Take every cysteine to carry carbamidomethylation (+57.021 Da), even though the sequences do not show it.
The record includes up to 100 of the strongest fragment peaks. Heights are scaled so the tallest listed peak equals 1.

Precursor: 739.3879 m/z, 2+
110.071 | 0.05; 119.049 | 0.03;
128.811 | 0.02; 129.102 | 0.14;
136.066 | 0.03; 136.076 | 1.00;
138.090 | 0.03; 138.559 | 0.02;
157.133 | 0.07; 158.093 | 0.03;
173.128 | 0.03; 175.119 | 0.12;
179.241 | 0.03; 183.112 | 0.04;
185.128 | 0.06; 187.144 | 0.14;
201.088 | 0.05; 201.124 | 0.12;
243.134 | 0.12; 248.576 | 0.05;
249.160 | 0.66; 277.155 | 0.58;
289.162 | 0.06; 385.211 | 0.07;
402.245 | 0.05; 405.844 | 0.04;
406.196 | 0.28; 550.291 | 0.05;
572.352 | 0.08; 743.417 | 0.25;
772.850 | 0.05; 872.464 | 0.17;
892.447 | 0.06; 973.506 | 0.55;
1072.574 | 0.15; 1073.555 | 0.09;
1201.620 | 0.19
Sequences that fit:
- YLEVTEGNGILNR (almost certain, 99%)
Calculated monoisotopic mass: 1476.7573 Da | Backbone bonds with an ion: 9 of 12 | Observed mass: 1476.761 Da
Explained peaks:
y1: 175.12
y2: 289.16
y3: 402.25
y5: 572.35
y7: 743.42
y8: 872.46
y9: 973.51
y10: 1072.57
y11: 1201.62
b2: 277.16
b3: 406.20
y1-NH3: 158.09
a2: 249.16
int. VT-CO: 173.13
int. VT-H2O: 183.11
int. VT: 201.12
int. LE: 243.13
immonium Y: 136.08

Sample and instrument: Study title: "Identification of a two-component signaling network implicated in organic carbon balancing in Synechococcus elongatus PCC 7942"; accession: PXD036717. This sample is of Synechococcus elongatus PCC 7942 = FACHB-805 origin. Experimental condition: strain: PCC 7942; material: cells; genotype: sucrose export strain (CscB-SPS); extract: streptavidin-enriched biotinylated proteins; comparison: NblS-APEX2 bait versus parent strain without fusion. Cleavage enzyme: trypsin. Measurements were performed with Q Exactive as the instrument. These are deconvoluted peaks, so an ion of higher charge, the precursor included, can appear at its 1+ m/z.